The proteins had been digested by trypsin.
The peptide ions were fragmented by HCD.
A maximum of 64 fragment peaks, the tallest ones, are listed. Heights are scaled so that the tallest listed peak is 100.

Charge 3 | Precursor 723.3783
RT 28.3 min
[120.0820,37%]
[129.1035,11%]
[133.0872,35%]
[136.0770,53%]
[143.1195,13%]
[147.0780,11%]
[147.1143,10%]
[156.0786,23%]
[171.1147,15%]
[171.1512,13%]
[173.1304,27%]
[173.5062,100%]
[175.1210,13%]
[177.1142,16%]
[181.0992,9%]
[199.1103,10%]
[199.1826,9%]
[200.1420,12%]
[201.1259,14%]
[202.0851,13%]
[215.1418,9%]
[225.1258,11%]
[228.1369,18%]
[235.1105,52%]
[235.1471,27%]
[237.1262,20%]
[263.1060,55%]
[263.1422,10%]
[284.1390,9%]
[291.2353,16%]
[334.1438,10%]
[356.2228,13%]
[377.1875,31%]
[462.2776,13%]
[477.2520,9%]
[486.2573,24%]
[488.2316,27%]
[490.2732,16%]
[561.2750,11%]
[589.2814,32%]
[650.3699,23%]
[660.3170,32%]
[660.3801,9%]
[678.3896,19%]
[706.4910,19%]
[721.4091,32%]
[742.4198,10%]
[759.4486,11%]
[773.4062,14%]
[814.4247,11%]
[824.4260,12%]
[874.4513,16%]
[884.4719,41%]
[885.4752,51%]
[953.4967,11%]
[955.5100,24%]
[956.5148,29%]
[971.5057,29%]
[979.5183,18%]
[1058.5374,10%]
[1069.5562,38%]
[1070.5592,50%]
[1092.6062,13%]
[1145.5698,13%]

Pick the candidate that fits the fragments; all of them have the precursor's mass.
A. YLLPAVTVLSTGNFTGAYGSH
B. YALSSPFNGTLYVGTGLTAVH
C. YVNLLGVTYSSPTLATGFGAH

C: YVNLLGVTYSSPTLATGFGAH. The matched b and y ions number 1 for A, 2 for B and 17 for C.

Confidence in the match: 0.99
Ions assigned:
ion	m/z
y1	156.0786
y3	284.1390
y5	488.2316
y6	589.2814
y7	660.3170
y8	773.4062
y9	874.4513
y10	971.5057
y10(2+)	486.2573
y11	1058.5374
y12	1145.5698
y19(2+)	953.4967
b2	263.1422
b3	377.1875
b4	490.2732
b6	660.3801
b7	759.4486
y10-H2O(2+)	477.2520
b7-NH3	742.4198
a2	235.1471
a4	462.2776
F immonium	120.0820
Y immonium	136.0770